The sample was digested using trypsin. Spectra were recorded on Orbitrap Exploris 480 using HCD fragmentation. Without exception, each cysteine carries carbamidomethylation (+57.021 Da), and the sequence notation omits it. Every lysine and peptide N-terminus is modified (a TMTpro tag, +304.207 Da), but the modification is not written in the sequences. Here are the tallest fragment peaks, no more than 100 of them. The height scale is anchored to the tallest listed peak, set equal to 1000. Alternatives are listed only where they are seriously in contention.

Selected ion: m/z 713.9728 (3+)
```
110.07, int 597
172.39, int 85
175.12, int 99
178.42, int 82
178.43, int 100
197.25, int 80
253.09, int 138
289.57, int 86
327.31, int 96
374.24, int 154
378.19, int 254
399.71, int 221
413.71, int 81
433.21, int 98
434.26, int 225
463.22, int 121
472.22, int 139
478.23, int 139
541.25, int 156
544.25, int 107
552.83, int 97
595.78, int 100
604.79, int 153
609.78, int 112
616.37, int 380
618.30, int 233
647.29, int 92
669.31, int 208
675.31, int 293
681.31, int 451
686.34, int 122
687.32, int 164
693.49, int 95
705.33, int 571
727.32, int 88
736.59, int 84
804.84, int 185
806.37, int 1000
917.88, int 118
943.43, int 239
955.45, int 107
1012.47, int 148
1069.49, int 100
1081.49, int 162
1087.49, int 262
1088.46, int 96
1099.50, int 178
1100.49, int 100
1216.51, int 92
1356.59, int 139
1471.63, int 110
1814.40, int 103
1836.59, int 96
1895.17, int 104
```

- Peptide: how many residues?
  Peptide length = 17 residues.

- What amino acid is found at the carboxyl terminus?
  R = arginine.

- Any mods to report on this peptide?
  Yes. Present: phosphorylation on S4.

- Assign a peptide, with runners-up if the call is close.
  EHDS[+79.9663]AEGSHTSGQSNGR, 99%

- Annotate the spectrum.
  806.37 = y8, 110.07 = Imm-H, 705.33 = y7, 681.31 = p-H3PO4^3+, 1087.49 = y11, 378.19 = b4-H3PO4^2+, 943.43 = y9, 618.30 = y6, 434.26 = b1, 669.31 = b10-H3PO4^2+, 804.84 = y16-H3PO4^2+, 1099.50 = b8-H3PO4, 687.32 = y7-H2O, 1012.47 = b7-H3PO4, 472.22 = y9^2+, 478.23 = b6-H3PO4^2+, 1356.59 = y14-H3PO4, 253.09 = int. HD, 686.34 = b3, 463.22 = y9-H2O^2+, 955.45 = b6-H3PO4, 544.25 = y11^2+, 1069.49 = y11-H2O, 175.12 = y1, 433.21 = y4, 413.71 = b5-H3PO4^2+

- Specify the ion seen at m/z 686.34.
  Assignment for m/z 686.34: b3, i.e. the first 3 residues (EHD), charge 1+.